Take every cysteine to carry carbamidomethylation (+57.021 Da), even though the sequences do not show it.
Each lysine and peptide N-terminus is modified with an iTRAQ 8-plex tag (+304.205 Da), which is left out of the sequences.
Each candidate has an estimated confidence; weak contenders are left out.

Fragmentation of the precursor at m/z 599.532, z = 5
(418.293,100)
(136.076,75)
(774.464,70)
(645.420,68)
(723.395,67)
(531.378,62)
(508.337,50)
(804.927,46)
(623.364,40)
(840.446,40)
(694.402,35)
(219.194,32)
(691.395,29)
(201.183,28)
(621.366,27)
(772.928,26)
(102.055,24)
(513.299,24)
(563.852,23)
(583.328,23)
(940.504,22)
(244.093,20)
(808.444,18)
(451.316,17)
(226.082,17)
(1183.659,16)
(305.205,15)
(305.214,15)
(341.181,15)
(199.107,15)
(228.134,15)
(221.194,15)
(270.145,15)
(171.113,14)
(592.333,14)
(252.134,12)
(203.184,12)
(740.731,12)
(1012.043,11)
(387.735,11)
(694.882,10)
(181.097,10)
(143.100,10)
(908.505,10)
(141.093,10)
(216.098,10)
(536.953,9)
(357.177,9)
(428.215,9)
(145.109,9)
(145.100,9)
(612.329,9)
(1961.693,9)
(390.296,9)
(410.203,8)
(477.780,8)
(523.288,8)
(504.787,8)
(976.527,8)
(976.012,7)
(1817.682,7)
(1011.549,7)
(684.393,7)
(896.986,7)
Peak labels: 102.055: E immonium, 136.076: Y immonium, 171.113: internal-PT-CO, 181.097: internal-PT-H2O, 199.107: internal-PT, 216.098: internal-NE-CO, 226.082: internal-NE-H2O, 228.134: internal-IN, 244.093: internal-NE, 252.134: internal-PTA-H2O, 270.145: internal-PTA, 305.214: intact tag, 341.181: internal-PTAA, 357.177: internal-INE, 390.296: a1, 418.293: b1, 428.215: internal-PTAAS, 451.316: y1, 508.337: y2, 531.378: b2, 536.953: y9+++, 563.852: y5++, 621.366: y6++, 623.364: y3, 645.420: b3, 691.395: y8-CH4SO++, 694.402: y4, 694.882: y7++, 723.395: y8++, 740.731: y16+++, 772.928: y9-CH4SO++, 774.464: b4, 804.927: y9++, 808.444: y10-CH4SO++, 840.446: y10++, 896.986: y11++, 908.505: y12-CH4SO++, 940.504: y12++, 976.012: y13++, 976.527: y13++ 13C, 1011.549: y14++, 1012.043: y14++ 13C, 1183.659: b9-H2O
Candidate sequences: {"IINEPTAASLAYGM(+15.99)DKADGK": "99%"}
Modifications: oxidation on M14
Formula: C110[13C]21H217N32[15N]3O41S
Measured neutral mass: 2992.624 Da

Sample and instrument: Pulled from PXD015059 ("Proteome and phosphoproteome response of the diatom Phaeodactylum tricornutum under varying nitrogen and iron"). Species: Phaeodactylum tricornutum. Sample conditions: material: cells; fraction: fraction 1. The data come from LTQ Orbitrap Velos.